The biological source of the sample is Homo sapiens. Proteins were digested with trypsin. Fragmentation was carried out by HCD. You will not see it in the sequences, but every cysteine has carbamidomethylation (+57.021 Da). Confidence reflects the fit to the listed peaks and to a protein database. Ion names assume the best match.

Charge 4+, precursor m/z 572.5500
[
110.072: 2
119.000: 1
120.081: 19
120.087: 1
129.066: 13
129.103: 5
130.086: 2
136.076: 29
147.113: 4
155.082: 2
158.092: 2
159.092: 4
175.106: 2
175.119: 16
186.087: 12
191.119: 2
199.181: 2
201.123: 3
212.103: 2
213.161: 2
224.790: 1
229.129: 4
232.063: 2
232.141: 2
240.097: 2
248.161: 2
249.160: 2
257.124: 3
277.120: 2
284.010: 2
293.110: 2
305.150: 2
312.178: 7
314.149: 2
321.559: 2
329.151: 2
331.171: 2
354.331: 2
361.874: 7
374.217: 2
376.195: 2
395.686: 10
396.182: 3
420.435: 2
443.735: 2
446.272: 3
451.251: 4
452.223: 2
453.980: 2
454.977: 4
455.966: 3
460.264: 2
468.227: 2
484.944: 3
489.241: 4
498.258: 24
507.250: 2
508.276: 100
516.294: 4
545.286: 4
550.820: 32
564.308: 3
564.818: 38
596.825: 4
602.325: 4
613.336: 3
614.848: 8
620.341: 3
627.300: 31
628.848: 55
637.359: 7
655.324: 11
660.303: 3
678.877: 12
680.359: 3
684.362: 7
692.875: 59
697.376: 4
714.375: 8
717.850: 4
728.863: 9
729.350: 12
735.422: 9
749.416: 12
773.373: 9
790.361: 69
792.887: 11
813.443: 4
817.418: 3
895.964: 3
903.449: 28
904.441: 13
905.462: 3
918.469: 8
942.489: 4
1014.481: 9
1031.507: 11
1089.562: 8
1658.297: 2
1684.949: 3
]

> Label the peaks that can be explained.
b9²⁺ (508.276); y5 (790.361); b12²⁺ (692.875); b11²⁺ (628.848); b10²⁺ (564.818); y4 (627.300); Y immonium (136.076); y6 (903.449); y3 (498.258); F immonium (120.081); y1 (175.119); b13²⁺ (749.416); y7 (1031.507); y5²⁺ (395.686); y7-NH3 (1014.481); y2 (312.178); b12-NH3²⁺ (684.362); internal QQ-CO (229.129); W immonium (159.092); b8²⁺ (451.251); internal QQ (257.124); b4-NH3 (468.227); y4-H2O²⁺ (305.150); y7-H2O²⁺ (507.250); H immonium (110.072); y6²⁺ (452.223); internal IV (213.161); y1-NH3 (158.092)

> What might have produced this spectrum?
1) GRDRIVFGNIQQIYEWHR - very high

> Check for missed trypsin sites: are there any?
2 in total, after R2 and R4.

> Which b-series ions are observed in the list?
b8, b9, b10, b11, b12 and b13.

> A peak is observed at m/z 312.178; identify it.
The ion y2 accounts for m/z 312.178: the last 2 residues (HR), charge 1+.